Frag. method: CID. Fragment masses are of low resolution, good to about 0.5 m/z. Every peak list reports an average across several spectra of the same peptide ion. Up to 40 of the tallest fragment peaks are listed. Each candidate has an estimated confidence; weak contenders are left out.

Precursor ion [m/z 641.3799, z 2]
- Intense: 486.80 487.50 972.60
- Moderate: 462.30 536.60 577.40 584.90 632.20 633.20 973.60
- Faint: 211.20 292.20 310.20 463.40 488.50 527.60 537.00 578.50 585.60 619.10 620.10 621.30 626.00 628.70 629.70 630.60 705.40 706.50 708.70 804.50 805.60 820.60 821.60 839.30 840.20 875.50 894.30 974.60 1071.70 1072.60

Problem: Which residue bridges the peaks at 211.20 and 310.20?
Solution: gap=99.00; residue=valine (V); residue mass=99.07

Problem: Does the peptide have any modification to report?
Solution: None to report.

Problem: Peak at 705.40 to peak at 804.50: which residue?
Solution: Gap 99.10: valine (V), residue mass 99.07.

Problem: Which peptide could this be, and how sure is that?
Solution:
* LPVPAVKDTVSR (confidence 99%)

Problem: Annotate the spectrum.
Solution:
211.20 → b2
292.20 → b3-H2O
310.20 → b3
462.30 → y4
463.40 → y4 isotope
486.80 → y9²⁺
527.60 → y10-H2O²⁺
536.60 → y10²⁺
577.40 → b6 or y5
584.90 → y11²⁺
632.20 → p-H2O²⁺
705.40 → y6
706.50 → y6 isotope
804.50 → y7
820.60 → b8
821.60 → b8 isotope
875.50 → y8
972.60 → y9
973.60 → y9 isotope
1071.70 → y10
1072.60 → y10 isotope

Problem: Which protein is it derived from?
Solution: Carnitine O-palmitoyltransferase 1, liver isoform (Cpt1a, P32198), residues 174 to 185.

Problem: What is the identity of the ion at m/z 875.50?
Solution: m/z 875.50 is assigned as y8, that is, the last 8 residues (AVKDTVSR), charge 1+.

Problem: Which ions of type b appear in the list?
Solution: b2, b3 and b8.

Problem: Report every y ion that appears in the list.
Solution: y4, y6, y7, y8, y9, y10 and y11.